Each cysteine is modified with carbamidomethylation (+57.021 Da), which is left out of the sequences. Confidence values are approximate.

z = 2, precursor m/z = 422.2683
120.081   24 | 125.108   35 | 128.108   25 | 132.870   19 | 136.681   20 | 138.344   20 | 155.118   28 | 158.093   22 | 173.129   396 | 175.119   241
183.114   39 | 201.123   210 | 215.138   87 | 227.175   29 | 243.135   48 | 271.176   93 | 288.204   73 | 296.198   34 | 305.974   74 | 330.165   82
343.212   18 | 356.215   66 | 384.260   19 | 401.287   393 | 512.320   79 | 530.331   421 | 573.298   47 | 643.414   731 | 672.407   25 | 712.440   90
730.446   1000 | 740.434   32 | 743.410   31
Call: LSLELLR 98%
Modifications: none | Elemental formula: C38H70N10O11 | Calculated monoisotopic mass: 842.5226 Da | Precursor neutral mass: 842.522 Da | Residues the ladder does not order: none
Fragment annotation:
158.09	y1-NH3
173.13	a2
175.12	y1
183.11	b2-H2O
201.12	b2
215.14	internal LE-CO
227.18	internal LL
243.14	internal LE
271.18	y2-NH3
288.20	y2
296.20	b3-H2O
330.17	internal SLE
356.22	internal LEL
384.26	y3-NH3
401.29	y3
512.32	y4-H2O
530.33	y4
643.41	y5
712.44	y6-H2O
730.45	y6

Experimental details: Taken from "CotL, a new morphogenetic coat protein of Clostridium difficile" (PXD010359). Source species: Clostridioides difficile 630. The enzyme used for digestion was trypsin. Which instrument and fragmentation? Q Exactive HF and HCD.